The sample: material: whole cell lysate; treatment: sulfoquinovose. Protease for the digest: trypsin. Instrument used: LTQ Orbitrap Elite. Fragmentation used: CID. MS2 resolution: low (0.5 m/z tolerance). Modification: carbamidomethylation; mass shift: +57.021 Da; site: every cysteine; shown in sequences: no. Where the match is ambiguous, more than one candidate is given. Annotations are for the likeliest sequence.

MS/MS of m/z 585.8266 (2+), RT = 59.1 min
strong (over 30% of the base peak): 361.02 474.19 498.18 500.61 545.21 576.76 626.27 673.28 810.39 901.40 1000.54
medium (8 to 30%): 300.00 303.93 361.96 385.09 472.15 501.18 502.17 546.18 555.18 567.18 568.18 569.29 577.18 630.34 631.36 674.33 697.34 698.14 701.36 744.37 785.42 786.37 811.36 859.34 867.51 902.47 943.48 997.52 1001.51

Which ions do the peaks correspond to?
361.02 (y3) | 474.19 (y4) | 545.21 (y5) | 673.28 (y6) | 786.37 (y7) | 901.40 (y8) | 1000.54 (y9) | 500.61 (y9^2) | 385.09 (b4) | 498.18 (b5) | 626.27 (b6) | 697.34 (b7) | 810.39 (b8) | 867.51 (b9) | 576.76 (precursor-18^2) | 361.96 (y3 M+1) | 546.18 (y5 M+1) | 674.33 (y6 M+1) | 698.14 (b7 M+1) | 811.36 (b8 M+1) | 902.47 (y8 M+1) | 1001.51 (y9 M+1)

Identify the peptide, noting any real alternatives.
#1 AVVDLQALGER | high, 99%